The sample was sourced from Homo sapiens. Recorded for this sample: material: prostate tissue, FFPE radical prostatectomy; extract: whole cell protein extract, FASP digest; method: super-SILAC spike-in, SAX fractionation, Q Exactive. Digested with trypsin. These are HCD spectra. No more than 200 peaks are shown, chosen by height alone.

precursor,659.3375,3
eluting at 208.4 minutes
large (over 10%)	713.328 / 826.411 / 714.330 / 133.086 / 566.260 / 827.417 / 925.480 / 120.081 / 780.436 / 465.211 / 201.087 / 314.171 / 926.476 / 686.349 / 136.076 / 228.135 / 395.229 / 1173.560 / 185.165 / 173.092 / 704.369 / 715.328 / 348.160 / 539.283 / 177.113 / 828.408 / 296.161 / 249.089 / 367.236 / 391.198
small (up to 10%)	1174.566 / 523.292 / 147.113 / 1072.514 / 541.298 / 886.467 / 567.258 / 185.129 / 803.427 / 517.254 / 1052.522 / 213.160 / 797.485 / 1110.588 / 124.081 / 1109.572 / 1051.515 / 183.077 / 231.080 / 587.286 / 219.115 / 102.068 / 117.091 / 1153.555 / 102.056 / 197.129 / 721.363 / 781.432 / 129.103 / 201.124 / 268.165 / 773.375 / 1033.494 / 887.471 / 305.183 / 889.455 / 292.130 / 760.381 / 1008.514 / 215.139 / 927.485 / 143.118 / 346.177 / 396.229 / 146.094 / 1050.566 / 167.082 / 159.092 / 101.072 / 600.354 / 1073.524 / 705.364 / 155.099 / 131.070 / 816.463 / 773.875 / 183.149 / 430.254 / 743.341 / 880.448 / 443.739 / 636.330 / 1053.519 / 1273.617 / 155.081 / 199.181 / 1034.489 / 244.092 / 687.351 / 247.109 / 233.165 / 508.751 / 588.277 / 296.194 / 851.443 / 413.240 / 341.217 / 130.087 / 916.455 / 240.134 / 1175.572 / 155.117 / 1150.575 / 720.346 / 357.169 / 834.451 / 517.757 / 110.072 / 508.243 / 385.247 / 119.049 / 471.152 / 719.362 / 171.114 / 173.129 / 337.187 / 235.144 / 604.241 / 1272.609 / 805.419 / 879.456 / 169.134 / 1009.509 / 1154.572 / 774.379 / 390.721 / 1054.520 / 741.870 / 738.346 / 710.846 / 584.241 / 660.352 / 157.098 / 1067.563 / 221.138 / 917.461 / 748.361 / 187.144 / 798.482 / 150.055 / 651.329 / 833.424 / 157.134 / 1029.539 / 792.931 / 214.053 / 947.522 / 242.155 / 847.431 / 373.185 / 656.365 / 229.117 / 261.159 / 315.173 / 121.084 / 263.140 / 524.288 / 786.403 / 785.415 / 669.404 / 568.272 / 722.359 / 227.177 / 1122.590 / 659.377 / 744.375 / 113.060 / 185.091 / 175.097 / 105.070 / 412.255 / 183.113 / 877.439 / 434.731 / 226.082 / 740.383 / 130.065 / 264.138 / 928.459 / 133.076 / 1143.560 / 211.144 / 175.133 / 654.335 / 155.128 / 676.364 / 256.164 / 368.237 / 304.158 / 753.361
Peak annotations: 147.113: y1 +K; 305.183: y3 +SA; 465.211: y4 +C[Carbamidomethyl]; 566.260: y5 +T; 713.328: y6 +F; 357.169: y6²⁺; 826.411: y7 +I; 925.480: y8 +V; 1072.514: y9 +M[Oxidation]; 1173.560: y10 +T; 587.286: y10²⁺; 201.087: b2 +EA; 314.171: b3 +L; 413.240: b4 +V; 541.298: b5 +Q; 704.369: b6 +Y; 803.427: b7 +V; 1051.515: b9 +TM[Oxidation]; 1150.575: b10 +V; 129.103: y1-H2O; 130.087: y1-NH3; 201.124: y2-NH3; 348.160: y6-H2O²⁺; 1008.514: y9-CH4SO; 1109.572: y10-CH4SO; 773.375: y13-H2O²⁺; 879.456: y15-H2O²⁺; 183.077: b2-H2O; 296.161: b3-H2O; 395.229: b4-H2O; 523.292: b5-H2O; 686.349: b6-H2O; 785.415: b7-H2O; 786.403: b7-NH3; 886.467: b8-H2O; 1033.494: b9-H2O; 102.056: a1; 173.092: a2; 385.247: a4; 676.364: a6; 1122.590: a10; 157.134: int(AL-CO); 185.129: int(AL); 185.165: int(LV-CO); 213.160: int(LV); 219.115: int(M[Oxidation]V-CO); 228.135: int(VQ); 231.080: int(TM[Oxidation]-H2O); 233.165: int(IF-CO); 235.144: int(YV-CO); 247.109: int(M[Oxidation]V); 249.089: int(TM[Oxidation]); 261.159: int(IF); 263.140: int(YV); 292.130: int(QY); 341.217: int(LVQ); 391.198: int(VQY); 412.255: int(ALVQ); 101.072: imm Q; 120.081: imm F; 136.076: imm Y; 121.084: imm F isotope; 315.173: b3 isotope; 396.229: b4-H2O isotope; 567.258: y5 isotope; 687.351: b6-H2O isotope; 714.330: y6 isotope; 715.328: y6 2nd isotope; 773.875: y13-H2O²⁺ isotope; 774.379: y13-H2O²⁺ 2nd isotope; 827.417: y7 isotope; 887.471: b8-H2O isotope; 926.476: y8 isotope; 927.485: y8 2nd isotope; 1009.509: y9-CH4SO isotope; 1034.489: b9-H2O isotope; 1052.522: b9 isotope; 1053.519: b9 2nd isotope; 1054.520: b9 3rd isotope; 1073.524: y9 isotope; 1174.566: y10 isotope; 1175.572: y10 2nd isotope
Possible sequences:
1) EALVQYVTM[Oxidation]VIFTC[Carbamidomethyl]SAK (confidence 99%)
Modifications: oxidation on M9 and carbamidomethylation on C14
Calculated mass: 1974.9795 Da
Error: +5.7 ppm
Matched intensity: 64%
Backbone bonds with an ion: 14 of 16
Protein match: Polyunsaturated fatty acid lipoxygenase ALOX15B (ALOX15B, O15296)
Residues: 536-552
Protein's organism: Homo sapiens
Residues whose order the peaks leave open: E1-A2, S15-A16